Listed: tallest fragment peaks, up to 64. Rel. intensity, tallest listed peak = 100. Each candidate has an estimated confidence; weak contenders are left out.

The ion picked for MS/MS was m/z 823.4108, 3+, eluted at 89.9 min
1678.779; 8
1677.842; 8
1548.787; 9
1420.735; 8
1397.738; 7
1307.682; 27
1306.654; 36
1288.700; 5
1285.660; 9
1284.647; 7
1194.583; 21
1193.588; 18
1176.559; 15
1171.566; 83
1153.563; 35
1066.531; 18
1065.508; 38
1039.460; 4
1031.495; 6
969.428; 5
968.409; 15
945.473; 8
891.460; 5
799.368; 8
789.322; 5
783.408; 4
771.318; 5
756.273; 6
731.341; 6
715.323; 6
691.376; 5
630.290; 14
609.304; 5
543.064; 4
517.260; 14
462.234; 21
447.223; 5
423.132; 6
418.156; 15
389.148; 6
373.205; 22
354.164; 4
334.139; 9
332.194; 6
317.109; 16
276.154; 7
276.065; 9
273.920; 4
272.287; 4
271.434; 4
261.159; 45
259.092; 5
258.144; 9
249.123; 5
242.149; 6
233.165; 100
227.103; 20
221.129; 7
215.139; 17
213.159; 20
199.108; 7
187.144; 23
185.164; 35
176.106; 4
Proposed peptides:
  IFTSNDIEEILQSSEATKWEK (99%)
Molecular formula: C109H170N26O39
Precursor error: -0.5 ppm
Matched intensity: 42%
Cleavages seen: 10 of 20
Measured neutral mass: 2467.211 Da
Residues the ladder does not order: I1-F2, T3-I7, E9-I10, E15-A16, T17-K18, E20-K21
Labelled peaks:
276.15 y2
462.23 y3
691.38 y5
891.46 y7
1065.51 y9
1193.59 y10
1306.65 y11
1548.79 y13
1677.84 y14
261.16 b2
258.14 y2-H2O
373.21 y6-NH3++
1176.56 y10-NH3
233.17 a2
317.11 internal SND
418.16 internal TSND
1194.58 y10 isotope

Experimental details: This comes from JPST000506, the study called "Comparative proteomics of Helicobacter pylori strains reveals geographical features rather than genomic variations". Sample details: organism: Helicobacter pylori. Enzyme: trypsin.